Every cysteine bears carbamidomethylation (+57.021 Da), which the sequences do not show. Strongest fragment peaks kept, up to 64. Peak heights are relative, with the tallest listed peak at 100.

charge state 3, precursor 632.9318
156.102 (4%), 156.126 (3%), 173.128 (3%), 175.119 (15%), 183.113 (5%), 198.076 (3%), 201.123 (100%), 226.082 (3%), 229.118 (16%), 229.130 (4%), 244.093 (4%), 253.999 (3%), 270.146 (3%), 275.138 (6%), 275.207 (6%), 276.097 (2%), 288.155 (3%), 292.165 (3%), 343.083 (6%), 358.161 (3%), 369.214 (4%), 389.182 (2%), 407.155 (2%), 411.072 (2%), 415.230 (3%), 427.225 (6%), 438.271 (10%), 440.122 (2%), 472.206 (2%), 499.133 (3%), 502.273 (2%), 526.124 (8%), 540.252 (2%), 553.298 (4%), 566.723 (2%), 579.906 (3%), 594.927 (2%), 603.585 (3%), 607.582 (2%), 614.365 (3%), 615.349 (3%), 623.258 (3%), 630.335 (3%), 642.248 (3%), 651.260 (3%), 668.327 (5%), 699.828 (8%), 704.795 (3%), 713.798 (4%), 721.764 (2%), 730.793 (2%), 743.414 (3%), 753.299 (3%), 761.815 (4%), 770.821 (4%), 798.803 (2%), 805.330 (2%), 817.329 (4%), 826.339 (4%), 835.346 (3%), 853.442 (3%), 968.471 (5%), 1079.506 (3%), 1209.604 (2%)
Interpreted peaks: 201.123 is a2 | 229.118 is b2 | 244.093 is int QD | 275.207 is y2 | 292.165 is int YK | 411.072 is b3 | 427.225 is y7^2+ | 438.271 is y3 | 540.252 is y9-NH3^2+ | 553.298 is y4 | 668.327 is y5 | 853.442 is y7 | 968.471 is y8 | 1079.506 is y9-NH3 | 1209.604 is y10
Likeliest peptide: DIENYIQDGKDDYKK with an iron(III) ion in place of three protons (+52.911 Da) (unlocalised)
Confidence in the match: probable, 90%
Protein match: DNA repair protein RAD50 (RAD50, Q92878)
Species: Homo sapiens

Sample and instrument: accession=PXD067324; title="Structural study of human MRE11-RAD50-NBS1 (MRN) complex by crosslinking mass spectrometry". Source organism: Homo sapiens. Experimental condition: material: purified recombinant MRN complex with ATM and DNA; strain: Expi293F (expression host); treatment: BS3 crosslinking with 80 bp dsDNA, ATP and ATM; extract: in-gel trypsin digest. The peptides result from digestion with trypsin. Mass spectrometer used: Orbitrap Exploris 480. Fragments with a clear isotope pattern were recalculated as singly charged ions.